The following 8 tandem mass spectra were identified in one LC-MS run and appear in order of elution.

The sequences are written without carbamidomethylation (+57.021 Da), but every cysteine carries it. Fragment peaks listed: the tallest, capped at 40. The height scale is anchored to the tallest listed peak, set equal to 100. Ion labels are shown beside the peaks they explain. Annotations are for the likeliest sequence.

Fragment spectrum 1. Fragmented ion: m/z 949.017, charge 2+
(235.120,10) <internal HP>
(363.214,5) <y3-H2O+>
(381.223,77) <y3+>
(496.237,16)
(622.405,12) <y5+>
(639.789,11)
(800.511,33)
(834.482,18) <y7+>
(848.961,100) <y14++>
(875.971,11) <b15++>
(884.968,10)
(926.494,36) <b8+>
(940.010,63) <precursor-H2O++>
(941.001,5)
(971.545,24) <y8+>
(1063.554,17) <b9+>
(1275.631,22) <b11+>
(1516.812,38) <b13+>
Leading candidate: VTPEKQKDHPDLKPHK
P(correct): 90%
Theoretical neutral mass: 1896.0217 Da
Bond coverage: 6 of 15
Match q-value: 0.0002
Protein match: Uncharacterized protein (PP_0023, Q88RV6)

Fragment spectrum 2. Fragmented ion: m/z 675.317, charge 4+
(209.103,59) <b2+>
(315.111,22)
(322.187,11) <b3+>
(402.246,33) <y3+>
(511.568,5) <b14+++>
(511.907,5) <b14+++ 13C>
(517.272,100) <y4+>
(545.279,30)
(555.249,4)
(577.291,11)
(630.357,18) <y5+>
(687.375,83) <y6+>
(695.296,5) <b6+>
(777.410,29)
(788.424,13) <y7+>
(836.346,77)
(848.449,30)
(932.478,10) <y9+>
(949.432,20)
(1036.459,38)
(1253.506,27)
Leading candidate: AHLEEDAGKSLHEDFSGSTGIDLNR
P(correct): 90%
Theoretical neutral mass: 2697.2631 Da
Bond coverage: 10 of 24
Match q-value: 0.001
Protein match: Aspartyl/glutamyl-tRNA(Asn/Gln) amidotransferase subunit B (gatB, Q88PC0)

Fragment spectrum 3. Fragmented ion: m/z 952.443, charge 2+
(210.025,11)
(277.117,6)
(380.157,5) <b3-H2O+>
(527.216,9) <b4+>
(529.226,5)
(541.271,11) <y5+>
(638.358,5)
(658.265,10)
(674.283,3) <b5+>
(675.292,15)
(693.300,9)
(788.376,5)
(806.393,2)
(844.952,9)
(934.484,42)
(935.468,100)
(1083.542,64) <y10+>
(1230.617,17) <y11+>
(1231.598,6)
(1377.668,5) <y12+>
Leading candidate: YSFEFFPTKTDAGHEK
P(correct): 90%
Theoretical neutral mass: 1902.8788 Da
Bond coverage: 4 of 15
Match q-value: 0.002
Protein match: Methylenetetrahydrofolate reductase (metF, Q88D51)

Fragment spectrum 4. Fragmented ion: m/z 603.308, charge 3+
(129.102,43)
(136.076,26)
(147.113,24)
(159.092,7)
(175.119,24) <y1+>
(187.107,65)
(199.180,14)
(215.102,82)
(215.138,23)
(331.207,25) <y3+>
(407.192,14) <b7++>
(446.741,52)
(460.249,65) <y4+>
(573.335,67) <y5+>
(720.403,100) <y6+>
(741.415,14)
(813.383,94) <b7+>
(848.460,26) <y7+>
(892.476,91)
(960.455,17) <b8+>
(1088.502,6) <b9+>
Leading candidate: AERLNNDFQFIEVGR
P(correct): 99%
Theoretical neutral mass: 1806.9013 Da
Bond coverage: 7 of 14
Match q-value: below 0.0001
Protein match: Glutamate synthase (NADPH) beta subunit (gltD, Q88CV5)

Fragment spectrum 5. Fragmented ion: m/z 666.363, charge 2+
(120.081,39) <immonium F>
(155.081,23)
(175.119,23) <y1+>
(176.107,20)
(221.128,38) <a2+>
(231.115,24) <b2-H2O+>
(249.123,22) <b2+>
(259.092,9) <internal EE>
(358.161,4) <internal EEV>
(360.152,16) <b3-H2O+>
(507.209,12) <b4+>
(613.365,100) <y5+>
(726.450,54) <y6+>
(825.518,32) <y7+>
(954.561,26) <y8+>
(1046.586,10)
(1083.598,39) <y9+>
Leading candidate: FTEEVLPLLDR
P(correct): 99%
Theoretical neutral mass: 1330.7133 Da
Bond coverage: 6 of 10
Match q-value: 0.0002
Protein match: S-adenosylmethionine:tRNA ribosyltransferase-isomerase (queA, Q88PL8)

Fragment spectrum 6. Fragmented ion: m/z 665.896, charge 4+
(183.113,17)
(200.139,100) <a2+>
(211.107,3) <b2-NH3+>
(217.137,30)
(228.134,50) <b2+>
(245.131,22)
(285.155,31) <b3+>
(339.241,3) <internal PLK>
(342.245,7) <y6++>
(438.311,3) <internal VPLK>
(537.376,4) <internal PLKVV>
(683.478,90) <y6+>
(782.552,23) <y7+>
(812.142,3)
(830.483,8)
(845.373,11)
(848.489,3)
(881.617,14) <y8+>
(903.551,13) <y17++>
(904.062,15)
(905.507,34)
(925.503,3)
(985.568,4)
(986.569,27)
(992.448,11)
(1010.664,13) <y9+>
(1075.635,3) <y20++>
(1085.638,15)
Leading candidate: NLGLLSEQPVKTAEGLEVVPLKVVK
P(correct): 90%
Theoretical neutral mass: 2659.5524 Da
Bond coverage: 8 of 24
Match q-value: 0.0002
Protein match: Saccharopine dehydrogenase (PP_2928, Q88IS1)

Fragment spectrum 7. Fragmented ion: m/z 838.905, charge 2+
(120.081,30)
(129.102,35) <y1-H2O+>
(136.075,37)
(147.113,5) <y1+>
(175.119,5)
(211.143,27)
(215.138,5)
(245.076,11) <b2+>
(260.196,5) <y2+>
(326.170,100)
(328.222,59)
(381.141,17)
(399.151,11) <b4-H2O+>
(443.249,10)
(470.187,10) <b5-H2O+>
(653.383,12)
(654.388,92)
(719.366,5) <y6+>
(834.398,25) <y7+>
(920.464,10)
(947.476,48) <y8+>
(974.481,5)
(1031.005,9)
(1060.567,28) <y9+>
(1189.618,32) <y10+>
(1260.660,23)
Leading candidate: EDATAEILDSEGWLK
P(correct): 99%
Theoretical neutral mass: 1675.7941 Da
Bond coverage: 8 of 14
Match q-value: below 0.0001
Protein match: Long-chain-fatty-acid--CoA ligase (fadD-I, Q88EB7)

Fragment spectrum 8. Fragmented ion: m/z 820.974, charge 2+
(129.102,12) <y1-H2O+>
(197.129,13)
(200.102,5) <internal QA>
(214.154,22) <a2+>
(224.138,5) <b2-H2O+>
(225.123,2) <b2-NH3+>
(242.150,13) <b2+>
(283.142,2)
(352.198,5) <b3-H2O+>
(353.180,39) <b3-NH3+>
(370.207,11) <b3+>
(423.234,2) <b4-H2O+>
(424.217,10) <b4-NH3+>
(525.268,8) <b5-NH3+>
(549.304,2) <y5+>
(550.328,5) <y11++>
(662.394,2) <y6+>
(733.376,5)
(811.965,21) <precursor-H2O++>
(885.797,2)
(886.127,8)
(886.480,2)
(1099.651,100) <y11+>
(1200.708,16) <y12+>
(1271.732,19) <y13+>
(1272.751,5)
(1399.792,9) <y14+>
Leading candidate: QLQATPGLAVIMLSAK
P(correct): 90%
Theoretical neutral mass: 1639.9331 Da
Bond coverage: 6 of 15
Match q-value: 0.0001
Protein match: DNA-binding response regulator (gltR-I, Q88R63)

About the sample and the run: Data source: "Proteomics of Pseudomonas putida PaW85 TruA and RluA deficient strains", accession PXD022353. This sample is of Pseudomonas putida KT2440 origin. Conditions of this sample: strain: PaW85 (KT2440 isogenic); material: whole cells; genotype: wild type; medium: M9 glucose + casamino acids; time: mid-log phase. Protease: trypsin. The measurements were made on LTQ Orbitrap XL.